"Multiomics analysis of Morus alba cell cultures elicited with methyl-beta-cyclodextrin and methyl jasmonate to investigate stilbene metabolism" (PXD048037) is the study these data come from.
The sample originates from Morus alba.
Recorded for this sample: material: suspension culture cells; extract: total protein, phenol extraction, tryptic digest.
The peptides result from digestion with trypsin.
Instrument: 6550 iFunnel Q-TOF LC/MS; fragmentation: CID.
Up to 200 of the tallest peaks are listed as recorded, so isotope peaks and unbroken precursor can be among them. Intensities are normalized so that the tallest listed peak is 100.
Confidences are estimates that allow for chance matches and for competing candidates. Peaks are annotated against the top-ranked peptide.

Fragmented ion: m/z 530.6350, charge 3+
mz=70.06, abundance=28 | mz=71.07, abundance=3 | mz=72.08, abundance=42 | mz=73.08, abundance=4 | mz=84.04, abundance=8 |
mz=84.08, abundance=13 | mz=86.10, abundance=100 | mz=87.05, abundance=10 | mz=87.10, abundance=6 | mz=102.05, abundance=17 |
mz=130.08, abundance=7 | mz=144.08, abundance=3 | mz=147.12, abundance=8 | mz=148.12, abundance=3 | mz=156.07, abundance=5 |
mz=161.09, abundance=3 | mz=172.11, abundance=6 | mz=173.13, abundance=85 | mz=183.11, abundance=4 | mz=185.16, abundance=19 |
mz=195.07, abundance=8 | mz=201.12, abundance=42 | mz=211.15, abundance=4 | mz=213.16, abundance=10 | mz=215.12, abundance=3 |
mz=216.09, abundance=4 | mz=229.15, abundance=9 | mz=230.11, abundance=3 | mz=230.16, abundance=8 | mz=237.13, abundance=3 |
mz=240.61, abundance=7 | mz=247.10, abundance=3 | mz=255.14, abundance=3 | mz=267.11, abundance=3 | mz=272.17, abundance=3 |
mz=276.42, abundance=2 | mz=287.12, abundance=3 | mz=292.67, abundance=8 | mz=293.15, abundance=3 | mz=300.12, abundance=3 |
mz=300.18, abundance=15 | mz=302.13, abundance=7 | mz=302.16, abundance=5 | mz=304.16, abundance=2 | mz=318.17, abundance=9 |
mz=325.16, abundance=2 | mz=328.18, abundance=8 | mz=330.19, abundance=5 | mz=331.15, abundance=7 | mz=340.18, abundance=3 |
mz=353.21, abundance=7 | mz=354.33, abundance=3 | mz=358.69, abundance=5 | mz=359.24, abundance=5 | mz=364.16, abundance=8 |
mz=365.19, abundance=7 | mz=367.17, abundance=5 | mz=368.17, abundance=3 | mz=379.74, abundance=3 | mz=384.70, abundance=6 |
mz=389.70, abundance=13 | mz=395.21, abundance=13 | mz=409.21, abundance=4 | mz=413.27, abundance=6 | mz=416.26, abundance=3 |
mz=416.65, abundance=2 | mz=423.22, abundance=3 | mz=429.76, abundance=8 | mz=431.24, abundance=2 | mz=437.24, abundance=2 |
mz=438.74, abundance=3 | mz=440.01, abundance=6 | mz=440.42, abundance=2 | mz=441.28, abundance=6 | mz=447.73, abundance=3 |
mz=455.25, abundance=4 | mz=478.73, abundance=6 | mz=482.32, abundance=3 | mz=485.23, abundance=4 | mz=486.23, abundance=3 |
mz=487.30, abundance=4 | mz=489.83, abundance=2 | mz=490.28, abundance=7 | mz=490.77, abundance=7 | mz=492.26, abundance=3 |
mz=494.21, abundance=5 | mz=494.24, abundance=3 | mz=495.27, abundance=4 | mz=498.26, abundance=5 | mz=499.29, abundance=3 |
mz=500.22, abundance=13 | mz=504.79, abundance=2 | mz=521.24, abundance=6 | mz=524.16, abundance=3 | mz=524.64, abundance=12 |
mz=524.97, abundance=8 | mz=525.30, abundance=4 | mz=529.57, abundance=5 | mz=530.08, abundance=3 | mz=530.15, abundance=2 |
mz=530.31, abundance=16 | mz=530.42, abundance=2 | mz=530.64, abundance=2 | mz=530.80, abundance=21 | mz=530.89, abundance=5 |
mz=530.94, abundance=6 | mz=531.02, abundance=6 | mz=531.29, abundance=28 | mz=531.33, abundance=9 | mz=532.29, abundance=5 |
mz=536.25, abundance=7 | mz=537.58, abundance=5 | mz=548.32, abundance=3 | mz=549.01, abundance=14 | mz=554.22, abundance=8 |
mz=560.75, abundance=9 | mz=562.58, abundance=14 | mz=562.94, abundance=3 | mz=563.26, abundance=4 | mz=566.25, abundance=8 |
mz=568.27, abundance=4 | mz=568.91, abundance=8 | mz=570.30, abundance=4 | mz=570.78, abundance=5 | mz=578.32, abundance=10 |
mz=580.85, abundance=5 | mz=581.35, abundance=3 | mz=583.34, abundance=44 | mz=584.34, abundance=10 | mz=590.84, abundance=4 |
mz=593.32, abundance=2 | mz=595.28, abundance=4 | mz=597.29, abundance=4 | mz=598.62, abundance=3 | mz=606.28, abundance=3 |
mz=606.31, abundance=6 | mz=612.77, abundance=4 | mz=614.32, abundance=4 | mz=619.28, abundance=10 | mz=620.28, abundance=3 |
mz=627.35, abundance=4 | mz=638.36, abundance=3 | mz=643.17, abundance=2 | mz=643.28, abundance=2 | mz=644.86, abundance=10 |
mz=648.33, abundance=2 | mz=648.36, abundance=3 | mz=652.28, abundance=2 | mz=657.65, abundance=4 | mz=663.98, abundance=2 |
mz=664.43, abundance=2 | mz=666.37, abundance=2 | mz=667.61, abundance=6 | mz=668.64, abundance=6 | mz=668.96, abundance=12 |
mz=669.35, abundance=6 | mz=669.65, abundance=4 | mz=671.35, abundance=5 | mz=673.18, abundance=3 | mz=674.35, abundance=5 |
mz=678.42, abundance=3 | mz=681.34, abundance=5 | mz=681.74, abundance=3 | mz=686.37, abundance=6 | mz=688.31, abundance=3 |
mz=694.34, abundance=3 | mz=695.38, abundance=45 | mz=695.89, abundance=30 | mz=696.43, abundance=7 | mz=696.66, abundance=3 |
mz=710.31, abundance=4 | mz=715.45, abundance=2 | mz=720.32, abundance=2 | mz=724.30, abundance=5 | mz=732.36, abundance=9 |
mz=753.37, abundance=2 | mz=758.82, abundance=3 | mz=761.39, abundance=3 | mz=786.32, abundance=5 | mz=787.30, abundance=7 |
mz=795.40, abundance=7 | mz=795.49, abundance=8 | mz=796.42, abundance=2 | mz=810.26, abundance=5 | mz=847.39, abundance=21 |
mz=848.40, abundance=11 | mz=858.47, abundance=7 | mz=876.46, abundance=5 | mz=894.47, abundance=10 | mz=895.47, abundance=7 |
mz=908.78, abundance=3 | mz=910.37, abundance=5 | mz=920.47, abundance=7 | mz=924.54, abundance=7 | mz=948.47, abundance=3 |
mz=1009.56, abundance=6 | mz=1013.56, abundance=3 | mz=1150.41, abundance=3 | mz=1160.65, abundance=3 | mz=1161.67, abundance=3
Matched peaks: 147.12 (y1 +K), 583.34 (y5), 696.43 (y6 +L), 795.49 (y7 +V), 924.54 (y8 +E), 1160.65 (y10 +HV), 580.85 (y10 2+), 644.86 (y11 2+ +Q), 695.38 (y12 2+ +T), 201.12 (b2 +SI), 666.37 (b6), 795.40 (b7 +E), 894.47 (b8 +V), 130.08 (y1-NH3), 678.42 (y6-H2O), 686.37 (y12-H2O 2+), 325.16 (b6-NH3 2+), 389.70 (b7-NH3 2+), 876.46 (b8-H2O), 438.74 (b8-H2O 2+), 495.27 (b9-H2O 2+), 173.13 (a2), 638.36 (a6), 524.64 (parent-H2O 3+), 211.15 (int. LP), 213.16 (int. VL), 230.11 (int. TQ), 340.18 (int. PLE), 365.19 (int. QHV), 437.24 (int. PPLE), 494.24 (int. QHVE), 70.06 (imm. P), 72.08 (imm. V), 84.04 (imm. E-H2O), 86.10 (imm. L/I), 71.07 (imm. P 13C), 73.08 (imm. V 13C), 87.10 (imm. L/I 13C), 524.97 (parent-H2O 3+ 13C), 525.30 (parent-H2O 3+ 13C2), 581.35 (y10 2+ 13C), 584.34 (y5 13C)
Best match: SITQHVEVLPPLEK
Match confidence: 99%
Molecular formula: C72H120N18O22
Calculated mass: 1588.8825 Da
Matched intensity: 39%
Backbone bonds with an ion: 8 of 13
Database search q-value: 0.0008
Protein: Shaggy-related protein kinase epsilon (L484_020526, W9SBA1)
Residues: 1578-1591
Observed mass: 1588.883 Da